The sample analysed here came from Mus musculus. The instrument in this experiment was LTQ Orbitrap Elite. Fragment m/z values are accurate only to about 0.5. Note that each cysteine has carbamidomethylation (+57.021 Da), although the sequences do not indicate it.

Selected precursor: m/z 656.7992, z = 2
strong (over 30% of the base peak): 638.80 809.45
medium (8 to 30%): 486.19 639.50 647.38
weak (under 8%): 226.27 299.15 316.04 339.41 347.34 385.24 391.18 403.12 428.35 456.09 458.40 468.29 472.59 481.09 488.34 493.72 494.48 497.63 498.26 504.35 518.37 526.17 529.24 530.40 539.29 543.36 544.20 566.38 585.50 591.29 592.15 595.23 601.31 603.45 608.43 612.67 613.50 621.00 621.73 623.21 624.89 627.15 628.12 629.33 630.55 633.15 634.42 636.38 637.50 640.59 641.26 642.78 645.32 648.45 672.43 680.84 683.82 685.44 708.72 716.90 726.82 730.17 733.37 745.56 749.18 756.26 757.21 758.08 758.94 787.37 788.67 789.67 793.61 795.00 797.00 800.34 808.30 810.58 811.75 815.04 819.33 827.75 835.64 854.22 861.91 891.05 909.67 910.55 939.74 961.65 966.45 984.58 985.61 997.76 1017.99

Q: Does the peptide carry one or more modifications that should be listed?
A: Yes; ammonia loss on the N-terminus.

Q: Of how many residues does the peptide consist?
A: Residue count: 12.

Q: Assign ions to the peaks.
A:
- 347.34: y3
- 494.48: y4
- 641.26: y5
- 809.45: y7
- 910.55: y8
- 316.04: b3
- 504.35: b5
- 672.43: b7
- 819.33: b8
- 966.45: b9
- 486.19: b5-H2O
- 647.38: precursor-H2O²⁺
- 810.58: y7 M+1

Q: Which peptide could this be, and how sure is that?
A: [Ammonia-loss]-CATSTPAFFAEK
Probability: 99%
Competing matches: none